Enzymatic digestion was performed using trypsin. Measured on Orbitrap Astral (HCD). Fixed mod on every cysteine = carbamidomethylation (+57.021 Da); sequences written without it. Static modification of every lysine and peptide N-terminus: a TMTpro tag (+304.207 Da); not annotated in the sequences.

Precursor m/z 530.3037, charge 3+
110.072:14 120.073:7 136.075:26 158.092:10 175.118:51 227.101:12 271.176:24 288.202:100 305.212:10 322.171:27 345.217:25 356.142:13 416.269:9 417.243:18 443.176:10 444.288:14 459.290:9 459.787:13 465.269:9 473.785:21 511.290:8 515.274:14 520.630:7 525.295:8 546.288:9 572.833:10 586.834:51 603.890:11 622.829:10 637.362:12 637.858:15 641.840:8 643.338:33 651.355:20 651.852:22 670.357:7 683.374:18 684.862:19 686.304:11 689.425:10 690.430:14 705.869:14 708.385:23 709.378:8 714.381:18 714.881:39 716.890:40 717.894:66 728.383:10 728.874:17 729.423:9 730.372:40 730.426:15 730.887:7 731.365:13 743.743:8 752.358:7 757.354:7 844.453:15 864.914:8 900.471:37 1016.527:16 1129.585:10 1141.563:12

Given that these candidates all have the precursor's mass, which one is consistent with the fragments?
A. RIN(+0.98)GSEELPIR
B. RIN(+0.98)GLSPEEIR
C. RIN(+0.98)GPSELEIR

Answer: B (RIN(+0.98)GLSPEEIR). Matched b and y ions stand at 8 for A, 13 for B and 8 for C.

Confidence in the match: confident
Marked peaks: 175.118 [y1]; 288.202 [y2]; 417.243 [y3]; 546.288 [y4]; 643.338 [y5]; 322.171 [y5^2]; 730.372 [y6]; 900.471 [y8]; 689.425 [b3]; 345.217 [b3^2]; 473.785 [b6^2]; 586.834 [b8^2]; 651.355 [b9^2]; 158.092 [y1-NH3]; 271.176 [y2-NH3]; 729.423 [b4-NH3]; 465.269 [b6-NH3^2]; 227.101 [internal PE]; 356.142 [internal PEE]; 443.176 [internal SPEE]; 305.212 [cleaved tag]; 651.852 [b9^2 13C]